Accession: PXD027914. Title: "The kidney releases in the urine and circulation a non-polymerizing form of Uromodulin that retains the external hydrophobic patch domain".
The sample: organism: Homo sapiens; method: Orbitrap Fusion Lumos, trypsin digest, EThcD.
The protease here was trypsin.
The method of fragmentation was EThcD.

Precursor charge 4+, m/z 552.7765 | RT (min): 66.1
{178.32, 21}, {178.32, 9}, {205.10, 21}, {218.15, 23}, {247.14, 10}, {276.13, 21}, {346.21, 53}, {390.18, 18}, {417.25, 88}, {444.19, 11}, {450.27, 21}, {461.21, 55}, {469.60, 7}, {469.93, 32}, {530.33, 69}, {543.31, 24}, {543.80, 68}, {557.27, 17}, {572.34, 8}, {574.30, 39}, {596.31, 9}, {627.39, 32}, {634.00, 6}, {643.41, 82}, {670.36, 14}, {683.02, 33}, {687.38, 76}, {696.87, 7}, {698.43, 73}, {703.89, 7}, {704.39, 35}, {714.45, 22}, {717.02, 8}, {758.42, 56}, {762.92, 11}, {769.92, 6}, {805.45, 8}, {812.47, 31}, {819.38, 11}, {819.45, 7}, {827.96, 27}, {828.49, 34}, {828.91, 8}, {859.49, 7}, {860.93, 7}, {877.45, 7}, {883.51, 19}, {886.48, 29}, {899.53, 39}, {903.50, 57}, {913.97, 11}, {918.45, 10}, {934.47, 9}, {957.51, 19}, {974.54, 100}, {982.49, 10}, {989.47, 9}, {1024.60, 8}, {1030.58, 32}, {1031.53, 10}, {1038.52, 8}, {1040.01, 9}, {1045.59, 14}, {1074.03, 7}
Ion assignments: 596.31 z11 2+; 819.38 z15 2+; 989.47 z18 2+ +KPD; 572.34 c5; 860.93 c16 2+; 918.45 c17 2+ +D; 982.49 c18 2+ +K; 1040.01 c19 2+ +D
First choice: LTKPDEMADFVATQGVDKDK
Reliability: probable
Could also be: none
Modifications: none
Theoretical neutral mass: 2207.0780 Da
Explained intensity: 5%
Backbone bonds with an ion: 7 of 19
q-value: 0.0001
Measured neutral mass: 2207.077 Da
Apparently also in the isolation window: GFANALIAQAK [z=2] - 205.10 b2; 218.15 y2; 276.13 b3; 346.21 y3; 390.18 b4; 417.25 y4; 461.21 b5; 530.33 y5; 574.30 b6; 643.41 y6; 687.38 b7; 714.45 y7; 758.42 b8; 828.49 y8; 886.48 b9; 899.53 y9; 957.51 b10